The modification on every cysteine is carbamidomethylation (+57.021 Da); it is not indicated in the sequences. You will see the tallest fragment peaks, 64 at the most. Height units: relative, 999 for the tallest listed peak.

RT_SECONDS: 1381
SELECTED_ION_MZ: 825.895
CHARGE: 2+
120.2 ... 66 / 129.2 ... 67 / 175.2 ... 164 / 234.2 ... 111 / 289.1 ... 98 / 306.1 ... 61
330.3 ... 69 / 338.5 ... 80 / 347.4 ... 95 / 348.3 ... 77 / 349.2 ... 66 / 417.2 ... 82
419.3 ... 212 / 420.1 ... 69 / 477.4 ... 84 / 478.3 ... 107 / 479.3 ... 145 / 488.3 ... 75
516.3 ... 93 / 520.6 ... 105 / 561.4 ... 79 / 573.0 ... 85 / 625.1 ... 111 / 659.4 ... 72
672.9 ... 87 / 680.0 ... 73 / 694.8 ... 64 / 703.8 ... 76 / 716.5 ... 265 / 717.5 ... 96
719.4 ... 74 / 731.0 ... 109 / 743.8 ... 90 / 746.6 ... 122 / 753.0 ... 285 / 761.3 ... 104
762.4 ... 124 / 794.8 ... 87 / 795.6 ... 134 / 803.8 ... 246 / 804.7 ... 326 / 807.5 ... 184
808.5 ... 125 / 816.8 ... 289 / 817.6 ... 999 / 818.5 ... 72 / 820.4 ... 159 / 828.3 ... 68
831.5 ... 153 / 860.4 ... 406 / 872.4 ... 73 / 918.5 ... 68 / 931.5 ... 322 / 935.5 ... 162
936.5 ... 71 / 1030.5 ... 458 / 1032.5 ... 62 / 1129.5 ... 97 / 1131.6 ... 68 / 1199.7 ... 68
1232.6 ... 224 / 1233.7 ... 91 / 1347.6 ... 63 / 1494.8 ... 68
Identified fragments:
175.2 → y1
716.5 → y6
831.5 → y7
1232.6 → y11
1347.6 → y12
1494.8 → y13
419.3 → b3
820.4 → b7
935.5 → b8
918.5 → b8-17
1032.5 → b9-17
129.2 → a1
816.8 → p-18^2
120.2 → Imm-F
420.1 → b3 M+1
717.5 → y6 M+1
936.5 → b8 M+1
1233.7 → y11 M+1
Call: RFN(+0.98)TANDDNVTQVR (almost certain)
Molecular formula: C67H107N23O26
Intensity explained: 26%
Protein match: Catalase (CAT, P04040)
Organism: Homo sapiens
Measured neutral mass: 1649.775 Da
Order not shown by the fragments: T4-D7, N9-V13

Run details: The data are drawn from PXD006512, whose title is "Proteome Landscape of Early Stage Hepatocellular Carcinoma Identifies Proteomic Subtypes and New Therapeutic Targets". Sample species: Homo sapiens. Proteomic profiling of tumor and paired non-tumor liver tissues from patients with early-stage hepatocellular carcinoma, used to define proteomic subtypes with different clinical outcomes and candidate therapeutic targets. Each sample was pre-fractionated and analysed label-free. Proteins were cut into peptides with trypsin. Instrument: Orbitrap Fusion, HCD. MS2 resolution: low (0.5 m/z tolerance).